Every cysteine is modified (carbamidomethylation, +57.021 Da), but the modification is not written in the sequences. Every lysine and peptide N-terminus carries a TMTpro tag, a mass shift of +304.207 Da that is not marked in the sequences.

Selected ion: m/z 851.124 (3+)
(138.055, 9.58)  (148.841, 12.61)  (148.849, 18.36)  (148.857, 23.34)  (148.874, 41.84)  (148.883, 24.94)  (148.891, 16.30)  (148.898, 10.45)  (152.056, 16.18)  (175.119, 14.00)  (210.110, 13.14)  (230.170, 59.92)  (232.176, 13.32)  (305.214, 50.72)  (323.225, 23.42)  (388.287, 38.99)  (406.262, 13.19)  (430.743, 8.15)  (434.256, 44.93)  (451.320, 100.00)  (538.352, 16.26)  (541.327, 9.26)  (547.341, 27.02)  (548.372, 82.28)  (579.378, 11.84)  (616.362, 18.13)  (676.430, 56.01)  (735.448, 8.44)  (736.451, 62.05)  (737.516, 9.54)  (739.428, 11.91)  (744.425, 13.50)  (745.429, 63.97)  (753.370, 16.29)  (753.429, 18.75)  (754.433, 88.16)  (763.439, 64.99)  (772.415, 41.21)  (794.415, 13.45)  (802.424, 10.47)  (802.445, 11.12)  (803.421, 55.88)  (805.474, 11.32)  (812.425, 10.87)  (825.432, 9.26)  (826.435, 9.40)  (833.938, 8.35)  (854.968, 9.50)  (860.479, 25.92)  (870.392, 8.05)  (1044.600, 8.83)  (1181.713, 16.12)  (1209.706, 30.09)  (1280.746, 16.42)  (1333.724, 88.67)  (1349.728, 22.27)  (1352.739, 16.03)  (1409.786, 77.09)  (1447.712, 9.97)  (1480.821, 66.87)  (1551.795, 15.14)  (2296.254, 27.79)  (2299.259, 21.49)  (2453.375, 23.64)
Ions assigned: 305.214 (intact tag), 430.743 (y5-H3PO4++), 451.320 (y1+), 541.327 (b4++), 579.378 (y2+), 676.430 (y3+), 737.516 (b1+), 854.968 (b10++), 860.479 (y5-H3PO4+), 1044.600 (y7-H3PO4+), 1181.713 (a5+), 1209.706 (b5+), 1280.746 (b6+), 1409.786 (b7+), 1480.821 (b8+)
Best candidate: KSEQQAEALDS(ph)PQK [confident, 99%]
Backbone bonds with an ion: 10 of 13
Protein: Leucine-rich repeat flightless-interacting protein 1 (Lrrfip1, Q3UZ39)
Location: 537-550
Observed mass: 2550.350 Da
Specificity: one end was not made by the enzyme
Order taken from the database: S2-Q4, L9-D10

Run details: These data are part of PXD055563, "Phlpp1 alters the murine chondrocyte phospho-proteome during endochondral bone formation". Derived from Mus musculus. Sample details: material: chondrocytes; extract: phosphopeptide enriched (Fe-NTA); fraction: 11. For digestion, trypsin was used. Instrument for these spectra: Orbitrap Fusion Lumos.